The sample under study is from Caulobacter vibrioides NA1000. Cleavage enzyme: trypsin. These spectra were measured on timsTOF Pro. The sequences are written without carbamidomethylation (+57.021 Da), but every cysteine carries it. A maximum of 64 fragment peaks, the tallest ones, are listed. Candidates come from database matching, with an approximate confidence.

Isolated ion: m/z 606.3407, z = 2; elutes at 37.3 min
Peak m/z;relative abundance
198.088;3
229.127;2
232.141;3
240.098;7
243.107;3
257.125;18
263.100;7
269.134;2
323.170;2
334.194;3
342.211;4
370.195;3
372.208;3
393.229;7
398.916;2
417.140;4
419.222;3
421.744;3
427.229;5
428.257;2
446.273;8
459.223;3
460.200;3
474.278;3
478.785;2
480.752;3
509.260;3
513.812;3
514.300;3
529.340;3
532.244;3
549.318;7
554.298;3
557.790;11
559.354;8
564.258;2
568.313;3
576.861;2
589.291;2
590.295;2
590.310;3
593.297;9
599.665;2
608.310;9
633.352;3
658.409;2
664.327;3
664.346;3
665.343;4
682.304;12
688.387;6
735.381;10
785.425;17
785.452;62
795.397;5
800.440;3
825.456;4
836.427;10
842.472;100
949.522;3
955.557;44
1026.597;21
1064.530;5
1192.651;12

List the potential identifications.
#1 NAALGPELLTGR 0.99

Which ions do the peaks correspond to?
y(2) at 232.141, y(4) at 446.273, y(5) at 559.354, y(7) at 785.452, y(7)²⁺ at 393.229, y(8) at 842.472, y(8)²⁺ at 421.744, y(9) at 955.557, y(10) at 1026.597, y(11)²⁺ at 549.318, b(3) at 257.125, b(5) at 427.229, y(4)-H2O at 428.257, y(8)-NH3 at 825.456, b(3)-NH3 at 240.098, a(3) at 229.127
Looks chimeric with: FDLTAAANFNK (2+, m/z 606.31): y(6) at 664.346, y(7) at 735.381, y(8) at 836.427, y(10) at 1064.530